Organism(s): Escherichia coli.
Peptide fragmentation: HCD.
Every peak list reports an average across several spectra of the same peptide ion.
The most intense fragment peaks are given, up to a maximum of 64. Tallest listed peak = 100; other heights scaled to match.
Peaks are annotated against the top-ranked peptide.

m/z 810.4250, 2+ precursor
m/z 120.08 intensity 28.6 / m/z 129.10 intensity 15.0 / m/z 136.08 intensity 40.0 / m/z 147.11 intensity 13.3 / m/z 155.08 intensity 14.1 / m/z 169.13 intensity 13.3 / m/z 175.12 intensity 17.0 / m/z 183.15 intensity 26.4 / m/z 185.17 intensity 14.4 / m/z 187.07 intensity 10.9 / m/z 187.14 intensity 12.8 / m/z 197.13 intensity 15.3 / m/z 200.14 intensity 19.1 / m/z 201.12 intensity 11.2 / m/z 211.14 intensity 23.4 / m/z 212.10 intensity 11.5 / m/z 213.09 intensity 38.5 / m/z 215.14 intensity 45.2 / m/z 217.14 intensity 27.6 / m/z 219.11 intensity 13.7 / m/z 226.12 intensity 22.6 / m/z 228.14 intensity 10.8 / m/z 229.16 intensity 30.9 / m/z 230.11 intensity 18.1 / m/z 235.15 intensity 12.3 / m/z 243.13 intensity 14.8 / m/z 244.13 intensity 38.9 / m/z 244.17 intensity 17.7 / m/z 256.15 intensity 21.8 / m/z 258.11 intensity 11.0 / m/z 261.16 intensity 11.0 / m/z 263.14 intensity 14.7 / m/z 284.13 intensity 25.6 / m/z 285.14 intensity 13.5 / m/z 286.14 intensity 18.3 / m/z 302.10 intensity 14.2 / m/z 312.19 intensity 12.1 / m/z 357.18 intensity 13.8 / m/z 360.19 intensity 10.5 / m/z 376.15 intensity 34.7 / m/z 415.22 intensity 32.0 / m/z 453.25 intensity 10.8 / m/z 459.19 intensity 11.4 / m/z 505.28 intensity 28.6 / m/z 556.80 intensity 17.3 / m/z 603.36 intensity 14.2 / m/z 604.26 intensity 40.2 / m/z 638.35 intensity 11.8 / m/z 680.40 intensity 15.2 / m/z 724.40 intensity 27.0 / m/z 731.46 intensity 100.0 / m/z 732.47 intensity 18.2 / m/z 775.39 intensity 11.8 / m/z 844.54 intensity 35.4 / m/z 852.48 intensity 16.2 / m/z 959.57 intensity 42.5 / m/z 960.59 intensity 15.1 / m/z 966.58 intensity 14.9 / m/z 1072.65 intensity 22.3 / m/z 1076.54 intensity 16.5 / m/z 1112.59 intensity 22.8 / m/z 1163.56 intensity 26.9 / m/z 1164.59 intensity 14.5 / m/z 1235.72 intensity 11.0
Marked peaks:
731.46	y6
959.57	y8
604.26	internal-PDYLD
136.08	imm. Y
844.54	y7
376.15	internal-PDY
120.08	imm. F
724.40	y12²⁺
1072.65	y9
732.47	y6 13C
129.10	y1-H2O
147.11	y1
1235.72	y10
Proposed peptide: [Carbamyl]-EPDYLDIPAFLRK 0.99
Modified residues: carbamylation on the N-terminus
Elemental formula: C75H114N18O22
Calculated monoisotopic mass: 1618.8355 Da
Intensity explained: 32%
Protein match: Cell division protein FtsZ (ftsZ, P0A9A6)
Location: 368-380
Species: Escherichia coli